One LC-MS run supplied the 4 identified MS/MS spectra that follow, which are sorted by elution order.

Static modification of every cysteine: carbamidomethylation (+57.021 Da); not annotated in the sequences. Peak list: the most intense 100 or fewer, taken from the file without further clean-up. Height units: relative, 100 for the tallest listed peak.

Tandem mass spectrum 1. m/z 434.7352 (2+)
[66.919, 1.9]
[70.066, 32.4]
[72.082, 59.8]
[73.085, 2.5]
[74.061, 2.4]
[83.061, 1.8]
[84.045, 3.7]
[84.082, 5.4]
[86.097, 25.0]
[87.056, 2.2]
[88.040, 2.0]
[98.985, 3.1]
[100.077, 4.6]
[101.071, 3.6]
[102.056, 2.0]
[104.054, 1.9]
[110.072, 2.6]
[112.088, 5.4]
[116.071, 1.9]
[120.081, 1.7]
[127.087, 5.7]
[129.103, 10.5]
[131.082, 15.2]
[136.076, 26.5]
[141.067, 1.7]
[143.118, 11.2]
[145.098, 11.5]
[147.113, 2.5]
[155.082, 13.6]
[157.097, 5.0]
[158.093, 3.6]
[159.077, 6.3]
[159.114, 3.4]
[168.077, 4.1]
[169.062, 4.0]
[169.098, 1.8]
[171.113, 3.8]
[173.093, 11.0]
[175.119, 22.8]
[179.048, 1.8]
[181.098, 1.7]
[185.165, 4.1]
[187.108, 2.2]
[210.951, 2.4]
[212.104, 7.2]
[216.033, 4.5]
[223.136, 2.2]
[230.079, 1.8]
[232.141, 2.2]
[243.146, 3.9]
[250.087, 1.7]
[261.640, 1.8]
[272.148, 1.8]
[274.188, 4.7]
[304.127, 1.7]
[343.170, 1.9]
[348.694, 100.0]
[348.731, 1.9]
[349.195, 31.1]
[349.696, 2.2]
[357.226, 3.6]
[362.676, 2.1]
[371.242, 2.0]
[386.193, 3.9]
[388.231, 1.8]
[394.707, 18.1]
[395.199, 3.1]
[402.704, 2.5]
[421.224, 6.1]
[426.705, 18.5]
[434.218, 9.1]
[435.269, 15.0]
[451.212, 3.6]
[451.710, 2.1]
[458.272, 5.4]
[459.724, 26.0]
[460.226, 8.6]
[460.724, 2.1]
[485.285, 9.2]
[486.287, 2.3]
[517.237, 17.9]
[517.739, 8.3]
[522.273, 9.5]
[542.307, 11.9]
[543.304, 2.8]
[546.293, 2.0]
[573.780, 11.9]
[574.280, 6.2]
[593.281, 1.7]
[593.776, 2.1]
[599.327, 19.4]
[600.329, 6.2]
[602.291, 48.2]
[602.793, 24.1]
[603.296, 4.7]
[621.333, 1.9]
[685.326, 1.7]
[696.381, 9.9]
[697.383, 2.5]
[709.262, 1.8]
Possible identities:
1. ATPGGPGVGR, confident, 99%
Monoisotopic mass: 867.4563 Da
Protein: Small nuclear ribonucleoprotein-associated protein (SmB, D7G689)
Taxon: Ectocarpus siliculosus
Residues whose order the peaks leave open: A1-T2, G7-V8
Identified fragments: 175.12: y1 | 232.14: y2 | 388.23: y4 | 485.29: y5 | 243.15: y5(2+) | 542.31: y6 | 599.33: y7 | 696.38: y8 | 348.69: y8(2+) | 173.09: b2 | 158.09: y1-NH3 | 155.08: b2-H2O | 145.10: a2 | 129.10: internal GV-CO | 157.10: internal GV | 212.10: internal PGG | 70.07: immonium P | 72.08: immonium V | 74.06: immonium T | 112.09: immonium R-NH3 | 73.09: immonium V M+1 | 349.20: y8(2+) M+1 | 349.70: y8(2+) M+2 | 486.29: y5 M+1 | 600.33: y7 M+1 | 697.38: y8 M+1

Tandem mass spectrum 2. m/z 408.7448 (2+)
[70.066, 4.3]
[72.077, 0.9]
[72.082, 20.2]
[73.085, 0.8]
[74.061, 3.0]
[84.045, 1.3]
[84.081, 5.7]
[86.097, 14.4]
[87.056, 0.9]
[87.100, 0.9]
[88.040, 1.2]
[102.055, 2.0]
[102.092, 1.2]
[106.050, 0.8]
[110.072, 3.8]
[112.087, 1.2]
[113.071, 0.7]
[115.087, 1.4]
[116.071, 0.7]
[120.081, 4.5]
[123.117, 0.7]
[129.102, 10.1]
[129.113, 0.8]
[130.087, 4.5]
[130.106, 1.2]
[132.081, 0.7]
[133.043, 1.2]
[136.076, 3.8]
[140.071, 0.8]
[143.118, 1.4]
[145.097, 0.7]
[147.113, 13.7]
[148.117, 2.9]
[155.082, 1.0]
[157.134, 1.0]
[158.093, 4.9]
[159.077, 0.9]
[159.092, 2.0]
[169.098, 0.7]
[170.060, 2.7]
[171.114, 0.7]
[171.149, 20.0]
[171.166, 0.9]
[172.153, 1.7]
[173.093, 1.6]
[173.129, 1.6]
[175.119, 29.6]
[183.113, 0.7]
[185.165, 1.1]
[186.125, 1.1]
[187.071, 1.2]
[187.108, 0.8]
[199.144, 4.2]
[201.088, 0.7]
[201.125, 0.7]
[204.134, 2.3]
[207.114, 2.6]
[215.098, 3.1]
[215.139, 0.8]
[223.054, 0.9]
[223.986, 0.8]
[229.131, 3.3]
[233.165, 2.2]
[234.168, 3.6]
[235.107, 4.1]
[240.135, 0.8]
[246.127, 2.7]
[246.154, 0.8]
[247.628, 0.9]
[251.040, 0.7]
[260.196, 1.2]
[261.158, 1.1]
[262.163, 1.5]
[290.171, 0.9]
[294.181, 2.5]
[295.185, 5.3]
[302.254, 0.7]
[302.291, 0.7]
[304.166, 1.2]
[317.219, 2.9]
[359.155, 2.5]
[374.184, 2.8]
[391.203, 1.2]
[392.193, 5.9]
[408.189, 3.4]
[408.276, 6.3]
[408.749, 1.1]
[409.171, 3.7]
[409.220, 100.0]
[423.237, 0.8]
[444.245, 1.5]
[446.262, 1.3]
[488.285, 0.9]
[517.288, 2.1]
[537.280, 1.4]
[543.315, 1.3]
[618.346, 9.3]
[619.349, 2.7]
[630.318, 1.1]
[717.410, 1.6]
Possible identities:
1. VVTAEGIK, confident, 99%
Monoisotopic mass: 815.4753 Da
Protein: Proteasome subunit beta (Esi_0014_0173, D8LF06)
Taxon: Ectocarpus siliculosus
Residues whose order the peaks leave open: T3-A4
Identified fragments: 147.11: y1 | 260.20: y2 | 317.22: y3 | 446.26: y4 | 618.35: y6 | 717.41: y7 | 199.14: b2 | 129.10: y1-H2O | 130.09: y1-NH3 | 171.15: a2 | 359.16: internal TAEG | 72.08: immonium V | 74.06: immonium T | 84.05: immonium E-H2O | 84.08: immonium K-NH3 | 86.10: immonium L/I | 102.06: immonium E | 73.09: immonium V M+1 | 87.10: immonium L/I M+1 | 130.11: y1-H2O M+1 | 148.12: y1 M+1 | 172.15: a2 M+1 | 619.35: y6 M+1

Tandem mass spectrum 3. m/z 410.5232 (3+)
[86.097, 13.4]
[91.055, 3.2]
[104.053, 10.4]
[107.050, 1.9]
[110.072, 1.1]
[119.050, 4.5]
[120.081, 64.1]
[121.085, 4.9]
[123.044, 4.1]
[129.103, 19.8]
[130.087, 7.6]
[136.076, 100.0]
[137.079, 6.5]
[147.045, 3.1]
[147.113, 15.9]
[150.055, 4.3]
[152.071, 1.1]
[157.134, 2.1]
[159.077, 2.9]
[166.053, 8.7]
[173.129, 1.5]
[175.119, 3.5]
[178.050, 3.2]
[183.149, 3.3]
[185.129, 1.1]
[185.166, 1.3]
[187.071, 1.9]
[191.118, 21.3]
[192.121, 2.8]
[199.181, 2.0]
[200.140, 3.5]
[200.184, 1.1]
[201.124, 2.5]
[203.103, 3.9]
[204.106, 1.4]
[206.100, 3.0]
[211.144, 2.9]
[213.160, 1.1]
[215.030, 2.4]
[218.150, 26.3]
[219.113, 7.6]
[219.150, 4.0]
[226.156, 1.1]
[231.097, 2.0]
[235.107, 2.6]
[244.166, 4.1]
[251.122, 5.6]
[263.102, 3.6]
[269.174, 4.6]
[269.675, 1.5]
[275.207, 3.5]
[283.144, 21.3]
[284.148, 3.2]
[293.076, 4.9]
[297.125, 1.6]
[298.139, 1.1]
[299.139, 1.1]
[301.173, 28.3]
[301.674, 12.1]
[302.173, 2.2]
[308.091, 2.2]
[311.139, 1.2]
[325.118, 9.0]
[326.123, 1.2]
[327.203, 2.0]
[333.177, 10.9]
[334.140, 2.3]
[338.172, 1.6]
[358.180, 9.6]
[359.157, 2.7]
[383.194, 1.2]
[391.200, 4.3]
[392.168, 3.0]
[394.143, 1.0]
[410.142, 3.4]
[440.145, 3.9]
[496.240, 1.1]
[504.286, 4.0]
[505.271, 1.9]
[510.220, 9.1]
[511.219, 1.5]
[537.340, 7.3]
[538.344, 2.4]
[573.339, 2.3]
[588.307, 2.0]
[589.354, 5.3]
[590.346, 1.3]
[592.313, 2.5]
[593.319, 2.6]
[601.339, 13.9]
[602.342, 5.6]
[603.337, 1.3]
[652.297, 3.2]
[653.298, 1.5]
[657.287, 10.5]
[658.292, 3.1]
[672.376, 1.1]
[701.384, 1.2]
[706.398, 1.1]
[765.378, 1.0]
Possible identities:
1. MFDAIM[+15.9949]DDKK, confident, 99%
Monoisotopic mass: 1228.5468 Da
Protein: EF2, translation elongation factor 2 (EF2, D7FZQ6)
Taxon: Ectocarpus siliculosus
Residues whose order the peaks leave open: M1-D3, M6-D8
Identified fragments: 147.11: y1 | 275.21: y2 | 652.30: y5 | 765.38: y6 | 383.19: y6(2+) | 394.14: b3 | 129.10: y1-H2O | 130.09: y1-NH3 | 701.38: y6-CH4SO | 251.12: a2 | 334.14: internal FDA | 359.16: internal DDK | 86.10: immonium L/I | 104.05: immonium M | 120.08: immonium F | 121.09: immonium F M+1 | 653.30: y5 M+1
Apparently also in the isolation window: FAPIM[+15.9949]PK (2+), giving 219.11: b2 | 244.17: y2 | 391.20: y3 | 504.29: y4 | 601.34: y5 | 672.38: y6

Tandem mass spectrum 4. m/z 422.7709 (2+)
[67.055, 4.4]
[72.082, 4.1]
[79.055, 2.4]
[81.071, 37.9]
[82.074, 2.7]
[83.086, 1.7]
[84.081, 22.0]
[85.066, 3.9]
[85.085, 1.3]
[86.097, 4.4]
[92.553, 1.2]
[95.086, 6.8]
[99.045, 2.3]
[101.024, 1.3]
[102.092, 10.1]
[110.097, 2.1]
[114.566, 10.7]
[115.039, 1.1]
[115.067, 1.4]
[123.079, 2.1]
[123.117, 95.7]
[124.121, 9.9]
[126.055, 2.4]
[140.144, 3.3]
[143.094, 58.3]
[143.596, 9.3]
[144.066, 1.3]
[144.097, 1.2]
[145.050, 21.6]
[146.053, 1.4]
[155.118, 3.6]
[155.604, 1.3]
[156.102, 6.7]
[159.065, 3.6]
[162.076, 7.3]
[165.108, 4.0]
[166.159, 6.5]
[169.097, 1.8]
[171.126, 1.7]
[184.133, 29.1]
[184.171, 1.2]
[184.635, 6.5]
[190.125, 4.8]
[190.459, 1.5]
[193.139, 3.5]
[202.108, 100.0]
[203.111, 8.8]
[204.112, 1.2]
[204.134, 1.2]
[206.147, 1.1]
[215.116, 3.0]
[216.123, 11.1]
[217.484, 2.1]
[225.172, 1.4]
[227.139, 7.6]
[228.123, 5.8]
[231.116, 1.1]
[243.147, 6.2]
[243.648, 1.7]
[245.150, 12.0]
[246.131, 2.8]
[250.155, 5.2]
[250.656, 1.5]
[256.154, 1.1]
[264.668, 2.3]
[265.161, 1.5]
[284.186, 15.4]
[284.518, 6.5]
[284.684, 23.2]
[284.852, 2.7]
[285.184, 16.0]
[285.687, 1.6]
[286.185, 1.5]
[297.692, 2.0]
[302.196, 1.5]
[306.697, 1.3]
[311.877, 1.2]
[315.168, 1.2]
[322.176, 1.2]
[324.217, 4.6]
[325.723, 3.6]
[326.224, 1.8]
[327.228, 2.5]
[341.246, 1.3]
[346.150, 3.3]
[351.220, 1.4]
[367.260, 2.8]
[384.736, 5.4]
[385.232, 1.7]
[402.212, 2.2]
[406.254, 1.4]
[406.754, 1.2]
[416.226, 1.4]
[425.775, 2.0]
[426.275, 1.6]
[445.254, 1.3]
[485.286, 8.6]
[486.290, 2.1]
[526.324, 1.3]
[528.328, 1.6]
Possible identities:
1. VMILALGK, probable, 90%
Monoisotopic mass: 843.5252 Da
Protein: Large ribosomal subunit protein uL10-like insertion domain-containing protein (Esi_0008_0075, D7G6X6)
Taxon: Ectocarpus siliculosus
Residues whose order the peaks leave open: V1-M2, I3-A5, G7-K8
Identified fragments: 204.13: y2 | 231.12: b2 | 528.33: b5 | 72.08: immonium V | 84.08: immonium K-NH3 | 86.10: immonium L/I | 85.09: immonium K-NH3 M+1

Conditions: Derived from Ectocarpus siliculosus. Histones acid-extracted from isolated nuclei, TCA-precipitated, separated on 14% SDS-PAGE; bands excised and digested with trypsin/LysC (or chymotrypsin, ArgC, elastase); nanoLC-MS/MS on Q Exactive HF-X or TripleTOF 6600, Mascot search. Conditions of this sample: strain: Ec32; material: histones from isolated nuclei; extract: acid-extracted histones, SDS-PAGE gel band, protease digest. The protease used was trypsin. Run on Q Exactive HF-X, fragmented with HCD.